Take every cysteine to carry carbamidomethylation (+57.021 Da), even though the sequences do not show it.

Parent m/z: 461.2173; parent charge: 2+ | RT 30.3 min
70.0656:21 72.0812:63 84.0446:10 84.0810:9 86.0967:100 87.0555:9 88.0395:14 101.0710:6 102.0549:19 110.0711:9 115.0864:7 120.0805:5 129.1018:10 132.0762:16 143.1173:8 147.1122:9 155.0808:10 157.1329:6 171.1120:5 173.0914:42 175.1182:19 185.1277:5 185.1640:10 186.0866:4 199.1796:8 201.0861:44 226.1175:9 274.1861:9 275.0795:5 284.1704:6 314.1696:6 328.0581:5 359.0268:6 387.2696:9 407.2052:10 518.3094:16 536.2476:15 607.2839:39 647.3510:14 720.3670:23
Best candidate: NCEMIVR
Confidence in the match: 99%
Next best: nothing close
Mods: only the fixed ones | Elemental formula: C36H64N12O12S2 | Monoisotopic mass: 920.4208 Da | Error: -0.8 ppm | Bonds covered: 5 of 6 | Measured neutral mass: 920.420 Da | Residues the ladder does not order: N1-C2
Ion assignments:
70.0656 21 ?
72.0812 63 imm. V
84.0446 10 imm. E-H2O
84.0810 9 ?
86.0967 100 imm. L/I
87.0555 9 a1
88.0395 14 ?
101.0710 6 ?
102.0549 19 imm. E
110.0711 9 ?
115.0864 7 ?
120.0805 5 ?
129.1018 10 ?
132.0762 16 ?
143.1173 8 ?
147.1122 9 ?
155.0808 10 ?
157.1329 6 ?
171.1120 5 ?
173.0914 42 ?
175.1182 19 y1
185.1277 5 ?
185.1640 10 ?
186.0866 4 ?
199.1796 8 ?
201.0861 44 ?
226.1175 9 ?
274.1861 9 y2
275.0795 5 b2
284.1704 6 ?
314.1696 6 ?
328.0581 5 ?
359.0268 6 ?
387.2696 9 y3
407.2052 10 ?
518.3094 16 y4
536.2476 15 ?
607.2839 39 ?
647.3510 14 y5
720.3670 23 ?
Further peaks fit a co-eluting peptide: AEIAEMTR, 2+, precursor 460.73. Ions: 201.0861 -> b2, 314.1696 -> b3, 407.2052 -> y3, 536.2476 -> y4, 607.2839 -> y5, 720.3670 -> y6

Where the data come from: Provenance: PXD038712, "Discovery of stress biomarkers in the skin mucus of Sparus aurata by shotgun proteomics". Organism(s): Sparus aurata. Digest: trypsin. Instrument used: Q Exactive.